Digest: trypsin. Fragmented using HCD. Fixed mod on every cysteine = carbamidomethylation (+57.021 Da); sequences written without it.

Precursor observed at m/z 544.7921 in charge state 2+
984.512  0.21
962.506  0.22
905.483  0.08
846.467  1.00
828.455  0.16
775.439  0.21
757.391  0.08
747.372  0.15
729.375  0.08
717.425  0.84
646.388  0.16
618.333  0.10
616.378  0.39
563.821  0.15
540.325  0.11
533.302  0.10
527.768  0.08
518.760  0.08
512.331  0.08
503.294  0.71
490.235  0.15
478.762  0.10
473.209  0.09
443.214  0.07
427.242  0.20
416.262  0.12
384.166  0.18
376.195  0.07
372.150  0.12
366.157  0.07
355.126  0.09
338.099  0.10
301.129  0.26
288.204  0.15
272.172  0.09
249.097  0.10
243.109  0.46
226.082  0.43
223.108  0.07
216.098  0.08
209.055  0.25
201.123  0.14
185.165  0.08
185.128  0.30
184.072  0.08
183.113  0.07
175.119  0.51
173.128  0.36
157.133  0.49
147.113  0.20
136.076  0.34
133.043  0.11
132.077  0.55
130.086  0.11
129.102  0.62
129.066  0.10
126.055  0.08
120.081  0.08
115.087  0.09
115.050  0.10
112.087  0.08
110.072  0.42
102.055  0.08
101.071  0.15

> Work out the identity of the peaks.
y_1 +R	175.119
y_2 +L	288.204
y_3 +Q	416.262
y_4 +S	503.294
y_5 +I	616.378
y_6 +T	717.425
y_7 +E	846.467
b_2 +NQ	243.109
b_3 +E	372.150
y_7-H2O	828.455
y_8-H2O²⁺	478.762
b_2-NH3	226.082
b_3-NH3	355.126
imm Q	101.071
imm E	102.055
imm R-NH3	112.087

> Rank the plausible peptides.
NQETISQLR - 0.90

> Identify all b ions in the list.
b2 and b3.

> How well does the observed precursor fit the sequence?
The theoretical value, m/z 544.7884, yields a relative error of +6.8 ppm.

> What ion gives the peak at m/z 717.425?
That peak, m/z 717.425, is y_6: the last 6 residues (TISQLR), charge 1+.